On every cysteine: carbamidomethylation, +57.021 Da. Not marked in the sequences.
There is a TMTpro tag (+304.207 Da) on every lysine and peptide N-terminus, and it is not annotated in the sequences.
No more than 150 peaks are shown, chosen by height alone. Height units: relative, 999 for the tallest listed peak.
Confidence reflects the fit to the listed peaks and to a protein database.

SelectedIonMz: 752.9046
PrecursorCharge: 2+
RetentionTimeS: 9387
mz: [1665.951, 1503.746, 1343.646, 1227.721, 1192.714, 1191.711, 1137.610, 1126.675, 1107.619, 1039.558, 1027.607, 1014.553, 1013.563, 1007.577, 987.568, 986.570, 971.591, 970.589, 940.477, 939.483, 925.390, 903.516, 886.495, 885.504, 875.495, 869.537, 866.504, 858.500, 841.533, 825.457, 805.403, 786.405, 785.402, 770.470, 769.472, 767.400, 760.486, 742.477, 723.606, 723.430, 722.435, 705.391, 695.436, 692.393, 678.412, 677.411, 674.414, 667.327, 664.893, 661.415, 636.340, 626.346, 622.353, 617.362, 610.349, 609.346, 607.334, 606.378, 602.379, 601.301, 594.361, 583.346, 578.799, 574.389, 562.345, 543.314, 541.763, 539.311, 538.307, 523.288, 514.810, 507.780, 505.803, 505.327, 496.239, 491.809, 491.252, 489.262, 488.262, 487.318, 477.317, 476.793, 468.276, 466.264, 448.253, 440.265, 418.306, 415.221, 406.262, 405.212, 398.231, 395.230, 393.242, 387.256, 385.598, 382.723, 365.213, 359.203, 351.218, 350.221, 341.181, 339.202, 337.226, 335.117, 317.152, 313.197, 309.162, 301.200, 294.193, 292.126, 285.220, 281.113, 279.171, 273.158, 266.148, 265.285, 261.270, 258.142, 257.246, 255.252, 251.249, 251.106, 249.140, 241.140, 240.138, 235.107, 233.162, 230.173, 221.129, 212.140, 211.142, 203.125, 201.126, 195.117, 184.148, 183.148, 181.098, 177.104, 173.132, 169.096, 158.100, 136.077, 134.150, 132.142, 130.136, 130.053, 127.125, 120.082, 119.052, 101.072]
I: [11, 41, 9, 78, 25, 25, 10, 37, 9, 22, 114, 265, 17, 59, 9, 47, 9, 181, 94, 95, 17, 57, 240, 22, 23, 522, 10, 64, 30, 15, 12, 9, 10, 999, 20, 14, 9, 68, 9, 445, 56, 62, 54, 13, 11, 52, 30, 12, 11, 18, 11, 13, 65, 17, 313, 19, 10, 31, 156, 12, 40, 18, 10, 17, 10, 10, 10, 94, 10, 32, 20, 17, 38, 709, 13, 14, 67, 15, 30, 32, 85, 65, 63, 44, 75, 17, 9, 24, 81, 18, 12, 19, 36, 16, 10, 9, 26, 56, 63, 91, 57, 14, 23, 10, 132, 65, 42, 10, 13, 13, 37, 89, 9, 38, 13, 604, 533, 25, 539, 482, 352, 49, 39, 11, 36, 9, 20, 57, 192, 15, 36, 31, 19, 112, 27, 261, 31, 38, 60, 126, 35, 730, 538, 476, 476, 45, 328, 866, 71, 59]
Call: YAALYQPLFD (prob. 0.99)
Precursor error: +0.8 ppm | Explained intensity: 36% | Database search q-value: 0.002 | Measured neutral mass: 1503.795 Da | Specificity: one end was not made by the enzyme | Residues the ladder does not order: P7-L8, F9-D10
Explained peaks:
- immonium Q, 101.072
- immonium F, 120.082
- reporter, 127.125
- reporter, 130.136
- reporter, 132.142
- reporter, 134.150
- immonium Y, 136.077
- y2, 281.113
- internal-QPL, 339.202
- internal-LYQ, 405.212
- b1, 468.276
- y4, 491.252
- b2, 539.311
- y5-H2O, 601.301
- b3, 610.349
- a4, 695.436
- b4, 723.430
- a5, 858.500
- b5, 886.495
- b6, 1014.553

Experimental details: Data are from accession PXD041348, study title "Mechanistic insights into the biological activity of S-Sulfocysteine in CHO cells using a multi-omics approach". The sample derives from Cricetulus griseus. Sample conditions: run type: fraction series; strain: CHO-K1 GS; material: cells; extract: tryptic peptides, high pH reversed-phase fraction; fraction: fraction 3. Digestion protease: trypsin. Tandem mass spectra were obtained on timsTOF Pro.